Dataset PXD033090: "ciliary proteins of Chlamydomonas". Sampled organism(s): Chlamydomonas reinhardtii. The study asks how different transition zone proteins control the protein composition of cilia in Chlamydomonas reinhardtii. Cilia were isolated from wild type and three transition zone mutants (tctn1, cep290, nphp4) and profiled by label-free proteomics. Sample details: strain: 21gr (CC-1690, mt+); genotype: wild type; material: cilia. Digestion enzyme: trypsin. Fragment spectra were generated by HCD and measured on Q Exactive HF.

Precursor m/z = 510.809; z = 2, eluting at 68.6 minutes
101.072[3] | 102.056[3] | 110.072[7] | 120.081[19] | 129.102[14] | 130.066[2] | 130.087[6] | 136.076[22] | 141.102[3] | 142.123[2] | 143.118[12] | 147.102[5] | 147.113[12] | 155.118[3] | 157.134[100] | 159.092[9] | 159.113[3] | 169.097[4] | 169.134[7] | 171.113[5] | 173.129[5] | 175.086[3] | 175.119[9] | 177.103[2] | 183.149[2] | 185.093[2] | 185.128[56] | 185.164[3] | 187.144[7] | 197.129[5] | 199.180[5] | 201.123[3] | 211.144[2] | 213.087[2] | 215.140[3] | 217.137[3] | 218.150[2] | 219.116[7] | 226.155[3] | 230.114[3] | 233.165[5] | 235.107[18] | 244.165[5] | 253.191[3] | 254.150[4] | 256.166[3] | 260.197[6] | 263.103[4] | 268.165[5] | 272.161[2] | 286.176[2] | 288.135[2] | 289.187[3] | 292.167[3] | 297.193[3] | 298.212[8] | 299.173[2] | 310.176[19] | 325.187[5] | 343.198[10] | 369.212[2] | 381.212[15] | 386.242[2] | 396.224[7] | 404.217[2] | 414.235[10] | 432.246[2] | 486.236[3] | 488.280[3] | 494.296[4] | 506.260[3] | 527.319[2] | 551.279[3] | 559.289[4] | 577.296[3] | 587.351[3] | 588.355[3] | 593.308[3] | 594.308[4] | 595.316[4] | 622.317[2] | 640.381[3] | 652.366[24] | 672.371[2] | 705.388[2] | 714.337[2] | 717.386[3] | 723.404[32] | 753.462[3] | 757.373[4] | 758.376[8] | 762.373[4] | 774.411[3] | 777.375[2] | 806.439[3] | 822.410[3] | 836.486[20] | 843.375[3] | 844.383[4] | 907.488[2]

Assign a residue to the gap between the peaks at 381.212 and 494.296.
gap=113.084; residue=leucine or isoleucine (L/I); residue mass=113.084

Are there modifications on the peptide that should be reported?
No.

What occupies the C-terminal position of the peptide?
The residue is lysine (K).

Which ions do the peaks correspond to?
147.113 y1 +K; 310.176 y2 +Y; 381.212 y3 +A; 494.296 y4 +L; 652.366 y6 +GT; 723.404 y7 +A; 836.486 y8 +I; 185.128 b2 +AI; 298.212 b3 +I; 527.319 b6 +AGT; 129.102 y1-H2O; 130.087 y1-NH3; 292.167 y2-H2O; 705.388 y7-H2O; 157.134 a2; 187.144 int. TL-CO; 197.129 int. TL-H2O; 215.140 int. TL; 230.114 int. AGT; 235.107 int. AY; 254.150 int. GTL-H2O; 268.165 int. TLA-H2O; 272.161 int. GTL; 286.176 int. TLA; 343.198 int. IAGT; 136.076 imm(Y)

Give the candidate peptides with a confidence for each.
AIIAGTLAYK
Assignment confidence: firm, 99%

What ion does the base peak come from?
m/z: 157.134 | Ion: a2 | Description: the first 2 residues (AI), charge 1+, minus CO

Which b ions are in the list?
b2, b3 and b6.

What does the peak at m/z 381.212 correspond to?
It is y3 at m/z 381.212: the last 3 residues (AYK), charge 1+.

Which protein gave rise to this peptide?
Fibrocystin-L (CHLRE_07g340450v5, A0A2K3DKH4), residues 2614 to 2623.